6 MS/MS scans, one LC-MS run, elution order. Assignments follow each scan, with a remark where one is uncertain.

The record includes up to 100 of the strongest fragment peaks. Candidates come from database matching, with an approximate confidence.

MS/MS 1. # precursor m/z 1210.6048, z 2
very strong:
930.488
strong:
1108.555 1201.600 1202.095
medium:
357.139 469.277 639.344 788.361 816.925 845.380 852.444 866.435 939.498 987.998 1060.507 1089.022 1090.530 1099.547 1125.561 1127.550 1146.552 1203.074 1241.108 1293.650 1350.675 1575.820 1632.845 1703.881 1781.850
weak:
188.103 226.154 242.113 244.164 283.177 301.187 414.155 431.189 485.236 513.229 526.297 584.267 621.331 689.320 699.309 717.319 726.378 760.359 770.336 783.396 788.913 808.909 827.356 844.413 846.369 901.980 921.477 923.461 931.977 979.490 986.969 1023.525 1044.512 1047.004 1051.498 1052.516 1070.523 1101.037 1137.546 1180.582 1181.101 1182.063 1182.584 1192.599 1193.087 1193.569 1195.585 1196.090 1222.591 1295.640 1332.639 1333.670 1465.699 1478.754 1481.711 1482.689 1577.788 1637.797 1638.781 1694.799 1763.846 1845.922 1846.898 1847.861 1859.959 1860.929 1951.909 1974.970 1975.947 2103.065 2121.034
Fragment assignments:
* 226.15 = y2-H2O
* 242.11 = int. P[+15.9949]GA
* 244.16 = y2
* 283.18 = y3-H2O
* 301.19 = y3
* 357.14 = int. P[+15.9949]GAD
* 469.28 = y5
* 513.23 = int. P[+15.9949]GADGV
* 526.30 = y6
* 639.34 = y7
* 689.32 = a8
* 699.31 = b8-H2O
* 717.32 = b8
* 726.38 = y8
* 760.36 = a9
* 770.34 = b9-H2O
* 783.40 = y9
* 788.36 = b9
* 816.93 = y18^2+
* 845.38 = b10
* 852.44 = y19^2+
* 901.98 = y20^2+
* 930.49 = y21^2+
* 939.50 = y10
* 979.49 = y22-NH3^2+
* 988.00 = y22^2+
* 1023.53 = y23^2+
* 1052.52 = b12-H2O
* 1060.51 = b24^2+
* 1070.52 = b12
* 1089.02 = b25^2+
* 1099.55 = y25-H2O^2+
* 1108.56 = y25^2+
* 1125.56 = y12
* 1127.55 = b13
* 1137.55 = b26^2+
* 1201.60 = parent-H2O^2+
* 1202.10 = parent-NH3^2+
* 1293.65 = y14
* 1295.64 = b15
* 1350.68 = y15
* 1478.75 = y16
* 1481.71 = b17
* 1575.82 = y17
* 1632.85 = y18
* 1637.80 = b18
* 1703.88 = y19
* 1763.85 = b20-H2O
* 1781.85 = b20
* 1859.96 = y21
* 1951.91 = b22
* 2103.07 = y24
Matches: {"GFP[+15.9949]GADGVAGPKGPAGERGSP[+15.9949]GPAGPK": "moderate, 75%", "something unlisted": "very weak, 25%"}
Neutral mass: 2419.195 Da

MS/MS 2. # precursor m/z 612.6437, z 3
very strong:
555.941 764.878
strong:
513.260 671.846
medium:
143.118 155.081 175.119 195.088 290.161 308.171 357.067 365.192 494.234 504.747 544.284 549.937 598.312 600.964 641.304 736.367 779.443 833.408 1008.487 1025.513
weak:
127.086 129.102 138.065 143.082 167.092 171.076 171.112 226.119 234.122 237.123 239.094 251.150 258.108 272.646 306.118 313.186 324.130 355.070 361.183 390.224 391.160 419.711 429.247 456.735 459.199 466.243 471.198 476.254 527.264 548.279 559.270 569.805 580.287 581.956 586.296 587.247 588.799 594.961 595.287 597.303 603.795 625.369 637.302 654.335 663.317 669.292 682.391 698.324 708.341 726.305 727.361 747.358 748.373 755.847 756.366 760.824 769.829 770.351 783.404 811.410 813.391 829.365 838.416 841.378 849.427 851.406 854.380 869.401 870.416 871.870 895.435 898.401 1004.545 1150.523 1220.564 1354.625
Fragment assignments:
* 127.09 = int. GP-CO
* 143.08 = int. P[+15.9949]G-CO
* 143.12 = a2
* 155.08 = int. GP
* 167.09 = int. HG-CO
* 171.08 = int. P[+15.9949]G
* 171.11 = b2
* 175.12 = y1
* 195.09 = int. HG
* 226.12 = int. AGP
* 251.15 = int. LH
* 290.16 = b3-H2O
* 306.12 = int. HGE-H2O
* 308.17 = b3
* 324.13 = int. HGE
* 361.18 = y3
* 365.19 = b4
* 391.16 = int. GEFG
* 419.71 = y8-NH3^2+
* 456.74 = y9^2+
* 466.24 = a5
* 471.20 = int. HGEF
* 494.23 = b5
* 504.75 = y10-NH3^2+
* 513.26 = y10^2+
* 555.94 = y16^3+
* 569.81 = y11^2+
* 598.31 = y12^2+
* 641.30 = b6
* 654.34 = y6-NH3
* 671.85 = y13^2+
* 698.32 = b7
* 727.36 = y14-H2O^2+
* 736.37 = y14^2+
* 756.37 = y15-NH3^2+
* 764.88 = y15^2+
* 811.41 = b8
* 833.41 = y16^2+
* 838.42 = y8-NH3
* 895.44 = y9-NH3
* 1008.49 = y10-NH3
* 1025.51 = y10
Matches: {"GLHGEFGLP[+15.9949]GP[+15.9949]AGPRGER": "moderate, 65%", "GLHGEFGLP[+15.9949]GPAGP[+15.9949]RGER": "very weak, 10%", "something unlisted": "very weak, 25%"}
Neutral mass: 1834.909 Da

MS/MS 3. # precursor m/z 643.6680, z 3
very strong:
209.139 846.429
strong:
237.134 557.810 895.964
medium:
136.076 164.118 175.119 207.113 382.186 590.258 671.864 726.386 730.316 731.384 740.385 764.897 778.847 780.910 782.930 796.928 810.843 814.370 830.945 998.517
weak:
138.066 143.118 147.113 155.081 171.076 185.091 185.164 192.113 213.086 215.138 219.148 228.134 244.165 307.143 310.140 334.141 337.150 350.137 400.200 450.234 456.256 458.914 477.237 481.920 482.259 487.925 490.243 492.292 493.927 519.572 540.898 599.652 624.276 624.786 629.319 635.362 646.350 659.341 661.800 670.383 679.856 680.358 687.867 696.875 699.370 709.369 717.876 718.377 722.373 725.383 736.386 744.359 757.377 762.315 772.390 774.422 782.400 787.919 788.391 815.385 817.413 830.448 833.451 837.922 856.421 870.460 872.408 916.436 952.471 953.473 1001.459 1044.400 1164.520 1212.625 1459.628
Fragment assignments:
* 136.08 = immonium Y
* 185.09 = int. PS
* 209.14 = a2
* 228.13 = int. VQ
* 237.13 = b2
* 334.14 = y3
* 350.14 = int. YGE
* 382.19 = b3-H2O
* 400.20 = b3
* 490.24 = y4
* 557.81 = y9^2+
* 629.32 = y5-NH3
* 646.35 = y5
* 671.86 = y11^2+
* 736.39 = y12^2+
* 757.38 = y6-NH3
* 764.90 = y13^2+
* 814.37 = b7
* 837.92 = y14-NH3^2+
* 846.43 = y14^2+
* 870.46 = y7-NH3
* 895.96 = y15^2+
* 998.52 = y8-NH3
Matches: {"HVYGELDVQIQRRPSM isolated at M+1": "very strong, 99%"}
Theoretical neutral mass: 1926.9734 Da
Organism: Homo sapiens
Neutral mass: 1927.982 Da (M+1 peak)

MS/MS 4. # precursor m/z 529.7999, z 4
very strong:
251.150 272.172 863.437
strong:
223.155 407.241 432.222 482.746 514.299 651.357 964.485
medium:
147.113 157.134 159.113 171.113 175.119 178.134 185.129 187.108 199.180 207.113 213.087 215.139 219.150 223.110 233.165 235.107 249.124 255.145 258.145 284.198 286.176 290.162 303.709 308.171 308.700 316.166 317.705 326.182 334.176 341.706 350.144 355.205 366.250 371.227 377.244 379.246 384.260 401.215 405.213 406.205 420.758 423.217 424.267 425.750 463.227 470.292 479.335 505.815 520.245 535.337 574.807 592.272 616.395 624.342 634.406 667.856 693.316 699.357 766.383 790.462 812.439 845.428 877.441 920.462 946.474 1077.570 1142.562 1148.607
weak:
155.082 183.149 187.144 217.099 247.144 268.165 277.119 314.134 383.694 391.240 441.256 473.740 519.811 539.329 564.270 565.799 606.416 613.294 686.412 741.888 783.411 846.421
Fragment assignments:
* 157.13 = int. AI-CO
* 159.11 = int. SV-CO
* 171.11 = int. LG
* 175.12 = y1
* 185.13 = int. AI
* 187.11 = int. SV
* 187.14 = int. IT-CO
* 207.11 = int. FS-CO
* 213.09 = int. PD
* 215.14 = int. IT
* 217.10 = int. FS-H2O
* 219.15 = int. VF-CO
* 223.16 = a2
* 235.11 = int. FS
* 247.14 = int. VF
* 251.15 = b2
* 255.15 = y2-NH3
* 258.15 = int. SVA
* 268.17 = int. AIT-H2O
* 272.17 = y2
* 284.20 = int. VAI
* 286.18 = int. AIT
* 290.16 = b3-H2O
* 308.17 = b3
* 308.70 = b6-H2O^2+
* 314.13 = int. TPD
* 316.17 = int. VFS-H2O
* 317.71 = b6^2+
* 326.18 = y5^2+
* 334.18 = int. VFS
* 350.14 = int. PDH
* 371.23 = int. SVAI
* 379.25 = a4
* 383.69 = y6^2+
* 384.26 = int. GVKV
* 391.24 = b7^2+
* 401.22 = y3
* 405.21 = int. FSVA
* 407.24 = b4
* 423.22 = y7-H2O^2+
* 425.75 = b8-H2O^2+
* 432.22 = y7^2+
* 463.23 = int. PDHL
* 473.74 = y8-H2O^2+
* 482.75 = y8^2+
* 514.30 = y4
* 519.81 = b10^2+
* 535.34 = b5
* 565.80 = y10-H2O^2+
* 574.81 = y10^2+
* 592.27 = int. PDHLE
* 616.40 = b6-H2O
* 624.34 = y11^2+
* 634.41 = b6
* 651.36 = y5
* 667.86 = y12^2+
* 766.38 = y6
* 845.43 = y7-H2O
* 863.44 = y7
* 946.47 = y8-H2O
* 964.49 = y8
* 1077.57 = y9
* 1148.61 = y10
Matches: {"HLGVKVFSVAITPDHLEPR isolated at M+1": "very strong, 99%"}
Theoretical neutral mass: 2114.1637 Da
Organism: Homo sapiens
Neutral mass: 2115.170 Da (M+1 peak)

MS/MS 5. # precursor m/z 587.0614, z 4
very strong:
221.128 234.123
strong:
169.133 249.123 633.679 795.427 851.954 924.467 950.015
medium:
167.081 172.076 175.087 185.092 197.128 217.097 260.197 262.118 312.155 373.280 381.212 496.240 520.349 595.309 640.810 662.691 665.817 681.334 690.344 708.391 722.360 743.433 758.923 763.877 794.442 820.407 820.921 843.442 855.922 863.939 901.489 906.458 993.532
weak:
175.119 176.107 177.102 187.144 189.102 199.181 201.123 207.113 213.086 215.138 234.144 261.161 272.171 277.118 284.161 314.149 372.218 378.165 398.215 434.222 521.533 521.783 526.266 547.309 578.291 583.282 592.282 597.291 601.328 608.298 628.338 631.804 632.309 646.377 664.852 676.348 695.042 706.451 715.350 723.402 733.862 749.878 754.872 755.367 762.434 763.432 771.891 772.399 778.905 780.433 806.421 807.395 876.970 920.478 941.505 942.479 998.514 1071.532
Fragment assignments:
* 187.14 = y3^2+
* 234.12 = a2
* 260.20 = y2
* 262.12 = b2
* 284.16 = int. SPV
* 312.16 = int. PVD
* 373.28 = y3
* 381.21 = int. PSPV
* 496.24 = int. PSPVD
* 520.35 = y4
* 521.53 = y19^4+
* 521.78 = y19^4+ 13C
* 601.33 = y16^3+
* 633.68 = y17^3+
* 662.69 = y18^3+
* 695.04 = y19^3+
* 706.45 = y6
* 723.40 = y12^2+
* 758.92 = y13^2+
* 794.44 = y14^2+
* 843.44 = y15-NH3^2+
* 851.95 = y15^2+
* 901.49 = y16^2+
* 941.51 = y17-NH3^2+
* 950.02 = y17^2+
* 993.53 = y18^2+
Matches: {"NFPSPVDAAFRQGHNSVFLIK isolated at M+1": "very strong, 99%"}
Theoretical neutral mass: 2343.2124 Da
Organism: Homo sapiens
Neutral mass: 2344.216 Da (M+1 peak)

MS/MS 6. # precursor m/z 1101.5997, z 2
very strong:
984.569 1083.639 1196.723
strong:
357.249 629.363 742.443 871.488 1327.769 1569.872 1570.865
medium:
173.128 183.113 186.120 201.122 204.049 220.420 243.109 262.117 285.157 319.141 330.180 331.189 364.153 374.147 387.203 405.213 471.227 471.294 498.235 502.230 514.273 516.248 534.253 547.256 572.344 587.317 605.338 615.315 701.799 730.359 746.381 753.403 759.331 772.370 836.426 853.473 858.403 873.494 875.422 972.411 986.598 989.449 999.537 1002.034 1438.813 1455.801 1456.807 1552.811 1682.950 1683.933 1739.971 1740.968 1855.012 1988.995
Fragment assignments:
* 173.13 = a2
* 183.11 = b2-H2O
* 201.12 = b2
* 243.11 = int. NQ
* 285.16 = int. GLN
* 330.18 = b3-H2O
* 357.25 = y3
* 364.15 = int. TFN[+0.9840]
* 374.15 = int. NQM
* 471.29 = y4
* 502.23 = b5-H2O
* 572.34 = y5
* 615.32 = b6-H2O
* 629.36 = y6
* 742.44 = y7
* 853.47 = y8-H2O
* 858.40 = b8-NH3
* 871.49 = y8
* 875.42 = b8
* 984.57 = y9
* 989.45 = b9-NH3
* 1083.64 = y10
* 1196.72 = y11
* 1327.77 = y12
* 1438.81 = y13-NH3
* 1455.80 = y13
* 1456.81 = y13 13C
* 1552.81 = y14-NH3
* 1569.87 = y14
* 1570.87 = y14 13C
* 1682.95 = y15
* 1739.97 = y16
* 1855.01 = y17
Matches: {"VTFN[+0.9840]GLNQMIVIELGTNPLK": "weak, 55%", "VTFNGLNQ[+0.9840]MIVIELGTNPLK": "very weak, 35%"}
Organism: Homo sapiens
Neutral mass: 2201.185 Da

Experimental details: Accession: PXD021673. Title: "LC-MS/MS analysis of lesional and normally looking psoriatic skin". Sample source (organism): Homo sapiens. Conditions of this sample: material: healthy skin; clinical group: healthy volunteer. The proteins underwent trypsin digestion. Spectra were recorded on Q Exactive using HCD fragmentation.